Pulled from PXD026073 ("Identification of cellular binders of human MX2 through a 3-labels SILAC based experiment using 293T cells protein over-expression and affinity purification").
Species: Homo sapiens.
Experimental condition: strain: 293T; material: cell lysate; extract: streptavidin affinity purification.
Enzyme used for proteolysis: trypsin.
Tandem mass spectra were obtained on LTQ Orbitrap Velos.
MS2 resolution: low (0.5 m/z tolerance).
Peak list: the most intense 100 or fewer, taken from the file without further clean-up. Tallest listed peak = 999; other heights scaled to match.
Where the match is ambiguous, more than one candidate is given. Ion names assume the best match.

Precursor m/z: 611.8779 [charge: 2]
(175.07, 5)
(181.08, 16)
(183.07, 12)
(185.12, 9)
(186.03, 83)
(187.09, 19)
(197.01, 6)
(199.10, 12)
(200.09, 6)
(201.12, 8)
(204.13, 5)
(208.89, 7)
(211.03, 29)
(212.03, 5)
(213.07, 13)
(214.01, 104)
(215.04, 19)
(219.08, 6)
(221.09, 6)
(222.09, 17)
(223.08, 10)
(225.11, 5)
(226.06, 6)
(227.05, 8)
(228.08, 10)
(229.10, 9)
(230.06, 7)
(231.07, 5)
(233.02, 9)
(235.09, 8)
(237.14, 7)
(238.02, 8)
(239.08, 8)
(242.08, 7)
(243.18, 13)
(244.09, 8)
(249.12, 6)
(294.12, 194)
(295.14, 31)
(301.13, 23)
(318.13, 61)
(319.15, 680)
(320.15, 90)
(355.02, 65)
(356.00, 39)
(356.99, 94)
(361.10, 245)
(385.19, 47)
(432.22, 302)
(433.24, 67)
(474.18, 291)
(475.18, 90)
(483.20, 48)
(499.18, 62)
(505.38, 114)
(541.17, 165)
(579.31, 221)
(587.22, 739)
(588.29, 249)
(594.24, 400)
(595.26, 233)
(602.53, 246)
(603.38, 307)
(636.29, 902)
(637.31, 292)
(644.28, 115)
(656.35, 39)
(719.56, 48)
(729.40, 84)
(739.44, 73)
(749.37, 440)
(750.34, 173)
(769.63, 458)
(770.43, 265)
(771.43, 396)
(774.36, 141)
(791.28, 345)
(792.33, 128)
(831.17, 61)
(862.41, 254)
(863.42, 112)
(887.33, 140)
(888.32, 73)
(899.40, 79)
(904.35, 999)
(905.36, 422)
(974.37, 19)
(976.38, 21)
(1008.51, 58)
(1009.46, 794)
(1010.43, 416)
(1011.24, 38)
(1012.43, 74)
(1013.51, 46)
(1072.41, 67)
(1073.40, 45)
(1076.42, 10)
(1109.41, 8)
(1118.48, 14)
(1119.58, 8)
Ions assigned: y3 = 319.15 | y4 = 432.22 | y5 = 579.31 | y6 = 636.29 | y7 = 749.37 | y8 = 862.41 | y9 = 1009.46 | y9(2+) = 505.38 | b2 = 214.01 | b3 = 361.10 | b4 = 474.18 | b5 = 587.22 | b6 = 644.28 | b7 = 791.28 | b8 = 904.35 | b10 = 1072.41 | y3-18 = 301.13 | b7-17 = 774.36 | b8-17 = 887.33 | a2 = 186.03 | y4 iso1 = 433.24 | b4 iso1 = 475.18 | b5 iso1 = 588.29 | y6 iso1 = 637.31 | y7 iso1 = 750.34 | b7 iso1 = 792.33 | y8 iso1 = 863.42 | b8-17 iso1 = 888.32 | b8 iso1 = 905.36 | y9 iso1 = 1010.43 | b10 iso1 = 1073.40
Rank 1: NVFLLGFIPAK[+4.0251] (very high, 99%)
PTMs: a SILAC label on K11
Chemical formula: C61H91[2H]4N13O13
Precursor error: -0.9 ppm
Explained intensity: 68%
Backbone bonds with an ion: 8 of 10
Organism: Homo sapiens
Measured neutral mass: 1221.741 Da